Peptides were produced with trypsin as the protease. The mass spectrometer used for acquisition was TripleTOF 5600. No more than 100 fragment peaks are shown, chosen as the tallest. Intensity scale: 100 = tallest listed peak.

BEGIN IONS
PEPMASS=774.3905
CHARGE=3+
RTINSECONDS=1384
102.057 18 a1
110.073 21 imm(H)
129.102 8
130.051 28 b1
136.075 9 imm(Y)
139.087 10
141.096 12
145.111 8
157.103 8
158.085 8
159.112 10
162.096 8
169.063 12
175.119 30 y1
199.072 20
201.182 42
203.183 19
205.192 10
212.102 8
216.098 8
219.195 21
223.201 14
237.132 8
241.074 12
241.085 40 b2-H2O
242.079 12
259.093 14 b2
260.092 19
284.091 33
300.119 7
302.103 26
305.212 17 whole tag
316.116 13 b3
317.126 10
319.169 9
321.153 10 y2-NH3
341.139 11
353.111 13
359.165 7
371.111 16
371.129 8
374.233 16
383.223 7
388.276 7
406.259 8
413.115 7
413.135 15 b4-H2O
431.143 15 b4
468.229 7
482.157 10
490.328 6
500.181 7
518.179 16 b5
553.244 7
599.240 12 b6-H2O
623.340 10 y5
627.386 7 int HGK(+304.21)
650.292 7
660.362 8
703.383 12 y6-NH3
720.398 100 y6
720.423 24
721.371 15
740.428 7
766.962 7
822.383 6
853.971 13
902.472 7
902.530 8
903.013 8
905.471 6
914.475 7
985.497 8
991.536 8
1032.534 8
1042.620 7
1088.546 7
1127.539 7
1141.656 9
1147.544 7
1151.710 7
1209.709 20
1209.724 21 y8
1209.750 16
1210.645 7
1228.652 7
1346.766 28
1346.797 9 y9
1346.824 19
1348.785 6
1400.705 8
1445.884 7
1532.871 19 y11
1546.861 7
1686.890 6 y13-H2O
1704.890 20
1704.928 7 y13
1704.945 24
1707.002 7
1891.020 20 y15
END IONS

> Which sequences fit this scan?
(+42.01)-SEGDSVGDSVHGK(+304.21)PSVVYR
ID confidence: very strong
Also possible: none

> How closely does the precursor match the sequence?
The calculated m/z equals 774.3940; accordingly, the error equals -4.5 ppm.

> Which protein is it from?
Protein RER1 (RER1, A0ABI7Z683), residues 243 to 261.